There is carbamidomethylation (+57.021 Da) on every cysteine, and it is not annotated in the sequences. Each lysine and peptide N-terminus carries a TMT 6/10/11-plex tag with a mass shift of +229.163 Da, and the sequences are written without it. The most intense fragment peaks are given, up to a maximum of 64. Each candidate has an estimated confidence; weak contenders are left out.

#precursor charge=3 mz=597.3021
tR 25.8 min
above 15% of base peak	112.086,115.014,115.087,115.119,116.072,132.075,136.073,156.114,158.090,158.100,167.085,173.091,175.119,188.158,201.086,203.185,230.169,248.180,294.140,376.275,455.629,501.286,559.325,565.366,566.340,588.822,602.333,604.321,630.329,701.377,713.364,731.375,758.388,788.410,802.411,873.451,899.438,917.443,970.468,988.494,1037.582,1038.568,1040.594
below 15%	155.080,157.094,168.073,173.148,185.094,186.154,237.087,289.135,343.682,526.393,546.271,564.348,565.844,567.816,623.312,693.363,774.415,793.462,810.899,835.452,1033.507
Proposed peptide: EAAETAAESPQGMLR (firm)
Modified residues: only the fixed ones | Mass error: -1.9 ppm | Backbone bonds with an ion: 9 of 14 | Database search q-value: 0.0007 | Source protein: Clathrin heavy chain-like (HaLaN_25104, A0A699ZWN7)
Annotated peaks: 112.086 (imm. R-NH3); 155.080 (TA-H2O internal); 158.090 (y1-NH3); 173.091 (TA internal); 175.119 (y1); 201.086 (AE internal); 230.169 (tag ion); 501.286 (b3); 602.333 (a4); 604.321 (y5); 630.329 (b4); 701.377 (y6); 713.364 (b5-H2O); 731.375 (b5); 774.415 (a6); 788.410 (y7); 802.411 (b6); 873.451 (b7); 899.438 (y8-H2O); 917.443 (y8); 970.468 (y9-H2O); 988.494 (y9)

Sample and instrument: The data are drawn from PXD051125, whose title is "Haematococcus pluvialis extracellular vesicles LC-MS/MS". Digestion protease: trypsin.